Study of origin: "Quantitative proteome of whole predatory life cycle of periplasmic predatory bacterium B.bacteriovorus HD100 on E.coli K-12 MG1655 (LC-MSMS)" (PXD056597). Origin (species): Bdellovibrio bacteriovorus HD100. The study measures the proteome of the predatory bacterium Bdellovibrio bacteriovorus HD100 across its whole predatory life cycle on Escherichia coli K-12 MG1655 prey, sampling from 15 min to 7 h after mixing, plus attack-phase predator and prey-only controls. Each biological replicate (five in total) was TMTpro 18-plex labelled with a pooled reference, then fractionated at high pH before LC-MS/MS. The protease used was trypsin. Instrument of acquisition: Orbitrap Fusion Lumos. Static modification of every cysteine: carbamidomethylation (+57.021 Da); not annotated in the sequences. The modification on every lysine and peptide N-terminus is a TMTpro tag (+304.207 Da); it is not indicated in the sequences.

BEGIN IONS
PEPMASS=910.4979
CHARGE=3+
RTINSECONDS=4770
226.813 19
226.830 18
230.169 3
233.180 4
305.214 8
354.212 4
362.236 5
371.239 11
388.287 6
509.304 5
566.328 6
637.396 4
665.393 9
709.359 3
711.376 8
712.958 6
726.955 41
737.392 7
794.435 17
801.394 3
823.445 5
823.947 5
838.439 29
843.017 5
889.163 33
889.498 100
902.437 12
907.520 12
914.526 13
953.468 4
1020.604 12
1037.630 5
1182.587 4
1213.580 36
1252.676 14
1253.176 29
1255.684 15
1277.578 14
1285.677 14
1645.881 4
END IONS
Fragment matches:
- y3 +PVR, 371.239
- y7, 801.394
- y8 +T, 902.437
- y11 +PYD, 1277.578
- b1 +G, 362.236
- b2 +F, 509.304
- b3 +G, 566.328
- b4 +V, 665.393
- b5 +E, 794.435
- b6 +L, 907.520
- b7 +L, 1020.604
- b8++ +K, 726.955
- b11++ +PYD, 914.526
- y3-NH3, 354.212
- y7-CH4SO, 737.392
- y8-CH4SO, 838.439
- y9-CH4SO, 953.468
- y11-CH4SO, 1213.580
- y12-CH4SO, 1645.881
- a4, 637.396
- p-CH4SO+++, 889.163
- whole tag, 305.214
- p-CH4SO+++ 13C, 889.498
Interpretation: GFGVELLKPYDTPM(ox)GEPVR (high, 99%)
PTMs: oxidation on M14
Elemental formula: C112[13C]14H199N25[15N]4O35S
Precursor mass error: -1.3 ppm
Matched intensity: 70%
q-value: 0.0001
Source protein: Putative solute-binding periplasmic protein of ABC transport (ssuA, Q6MJM3)
Position in protein: 212-230
Precursor neutral mass: 2728.472 Da